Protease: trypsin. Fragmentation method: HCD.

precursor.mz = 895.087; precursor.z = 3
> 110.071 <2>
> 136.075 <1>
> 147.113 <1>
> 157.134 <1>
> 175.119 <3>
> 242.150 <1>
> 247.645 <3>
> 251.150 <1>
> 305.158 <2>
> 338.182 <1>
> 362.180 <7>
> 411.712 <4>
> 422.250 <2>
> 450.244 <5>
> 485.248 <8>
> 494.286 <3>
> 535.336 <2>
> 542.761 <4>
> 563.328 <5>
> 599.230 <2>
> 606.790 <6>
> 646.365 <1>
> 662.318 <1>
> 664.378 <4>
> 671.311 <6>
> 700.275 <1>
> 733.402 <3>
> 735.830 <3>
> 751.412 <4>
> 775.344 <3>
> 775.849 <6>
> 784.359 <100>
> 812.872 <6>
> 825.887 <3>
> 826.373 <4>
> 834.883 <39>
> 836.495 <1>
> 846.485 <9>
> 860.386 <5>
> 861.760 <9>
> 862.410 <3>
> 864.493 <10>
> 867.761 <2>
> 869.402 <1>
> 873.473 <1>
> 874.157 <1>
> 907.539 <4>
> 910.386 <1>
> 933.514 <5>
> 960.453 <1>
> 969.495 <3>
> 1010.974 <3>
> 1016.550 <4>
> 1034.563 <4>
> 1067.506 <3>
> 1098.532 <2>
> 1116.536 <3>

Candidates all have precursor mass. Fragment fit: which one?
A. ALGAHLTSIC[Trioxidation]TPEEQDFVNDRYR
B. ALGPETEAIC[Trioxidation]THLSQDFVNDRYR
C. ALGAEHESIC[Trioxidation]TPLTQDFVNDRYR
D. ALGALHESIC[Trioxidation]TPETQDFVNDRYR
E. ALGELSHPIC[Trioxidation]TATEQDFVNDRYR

Option A, ALGAHLTSIC[Trioxidation]TPEEQDFVNDRYR. The matched b and y ions number 23 for A, 13 for B, 12 for C, 13 for D and 13 for E.

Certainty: 90%
Labelled peaks:
110.07,imm. H
136.08,imm. Y
157.13,a2
175.12,y1
242.15,b3
247.65,y3²⁺
251.15,internal HL
305.16,y4²⁺
338.18,y2
362.18,y5²⁺
411.71,y6²⁺
422.25,a5
450.24,b5
485.25,y7²⁺
494.29,y3
535.34,a6
542.76,y8²⁺
563.33,b6
599.23,internal PEEQD
606.79,y9²⁺
646.37,b7-H2O
664.38,b7
671.31,y10²⁺
733.40,b8-H2O
735.83,y11²⁺
751.41,b8
775.85,y12-NH3²⁺
784.36,y12²⁺
826.37,y13-NH3²⁺
834.88,y13²⁺
836.50,a9
846.49,b9-H2O
864.49,b9
910.39,y14²⁺
969.50,y7
1098.53,b11-H2O
1116.54,b11